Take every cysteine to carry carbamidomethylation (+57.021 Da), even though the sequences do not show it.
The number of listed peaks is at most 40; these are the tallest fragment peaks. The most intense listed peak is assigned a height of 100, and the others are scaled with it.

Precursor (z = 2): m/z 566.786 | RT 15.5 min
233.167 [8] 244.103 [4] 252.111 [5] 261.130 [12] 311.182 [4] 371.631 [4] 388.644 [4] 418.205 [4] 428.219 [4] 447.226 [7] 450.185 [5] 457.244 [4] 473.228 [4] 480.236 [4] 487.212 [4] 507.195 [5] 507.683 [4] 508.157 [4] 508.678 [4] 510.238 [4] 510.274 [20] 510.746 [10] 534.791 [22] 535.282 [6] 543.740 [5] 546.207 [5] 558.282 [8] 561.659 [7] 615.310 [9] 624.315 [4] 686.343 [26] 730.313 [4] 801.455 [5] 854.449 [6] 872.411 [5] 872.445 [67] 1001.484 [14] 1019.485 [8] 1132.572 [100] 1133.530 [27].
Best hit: IM[Oxidation]SVASAFYK
Match probability: 0.98
Chemical formula: C52H81N11O15S
Calculated monoisotopic mass: 1131.5634 Da
Protein match: Threonine--tRNA ligase (thrS, B2UMJ4)
Location: 158-167
Protein's organism: Akkermansia muciniphila
Order not fixed by the main ion series: S3-V4, S6-A7, F8-K10
Fragment matches: b2+ 261.130, y8-NH3++ 428.219, b4+ 447.226, y3+ 457.244, y9++ 510.238, precursor-CH4SO++ 534.791, precursor-NH3++ 558.282, y5+ 615.310, y6+ 686.343, y8-H2O+ 854.449, y8+ 872.445, y9-H2O+ 1001.484, y9+ 1019.485, precursor+ 1132.572

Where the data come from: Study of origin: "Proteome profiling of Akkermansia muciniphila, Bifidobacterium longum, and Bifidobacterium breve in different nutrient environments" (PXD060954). The origin of the sample is Akkermansia muciniphila ATCC BAA-835. Sample details: strain: ATCC BAA-835; treatment: monoculture; medium: BHI base medium; material: cell pellet; time: 24 h. Proteolysis: trypsin. Instrument used: timsTOF Pro.